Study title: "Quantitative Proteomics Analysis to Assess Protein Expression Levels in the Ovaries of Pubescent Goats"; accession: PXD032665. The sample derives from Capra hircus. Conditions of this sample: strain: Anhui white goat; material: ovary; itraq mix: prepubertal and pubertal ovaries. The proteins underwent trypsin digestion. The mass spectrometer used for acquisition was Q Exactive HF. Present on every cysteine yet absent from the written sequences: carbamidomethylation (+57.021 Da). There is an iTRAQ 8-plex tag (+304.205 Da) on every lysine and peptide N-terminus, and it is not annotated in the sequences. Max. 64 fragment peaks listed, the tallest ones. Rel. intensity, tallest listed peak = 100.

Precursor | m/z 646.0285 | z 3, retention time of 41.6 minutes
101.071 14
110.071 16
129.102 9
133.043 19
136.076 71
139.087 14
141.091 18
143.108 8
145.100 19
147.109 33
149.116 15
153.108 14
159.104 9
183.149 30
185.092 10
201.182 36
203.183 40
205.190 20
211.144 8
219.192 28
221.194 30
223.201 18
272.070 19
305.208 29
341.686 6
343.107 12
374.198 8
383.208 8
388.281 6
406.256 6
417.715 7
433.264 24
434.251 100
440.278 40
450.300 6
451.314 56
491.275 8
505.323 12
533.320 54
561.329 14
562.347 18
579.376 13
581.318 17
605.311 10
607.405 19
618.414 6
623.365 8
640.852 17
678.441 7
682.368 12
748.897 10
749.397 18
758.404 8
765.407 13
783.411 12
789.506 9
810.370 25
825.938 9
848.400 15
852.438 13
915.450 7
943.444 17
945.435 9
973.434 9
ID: EFTTCLTTAGVK, 0.99
PTMs: only the fixed ones | Formula: C71[13C]14H142N20[15N]2O26S | Theoretical neutral mass: 1935.0597 Da | Precursor mass error: +2.1 ppm | Protein match: Family with sequence similarity 114 member A2 (FAM114A2, A0A452DP21) | Taxon: Capra hircus
Peak annotations:
- 451.31: y(1)
- 607.41: y(3)
- 678.44: y(4)
- 434.25: b(1)
- 581.32: b(2)
- 682.37: b(3)
- 783.41: b(4)
- 943.44: b(5)
- 765.41: b(4)-H2O
- 406.26: a(1)
- 915.45: a(5)
- 133.04: immonium C(cam)
- 305.21: intact tag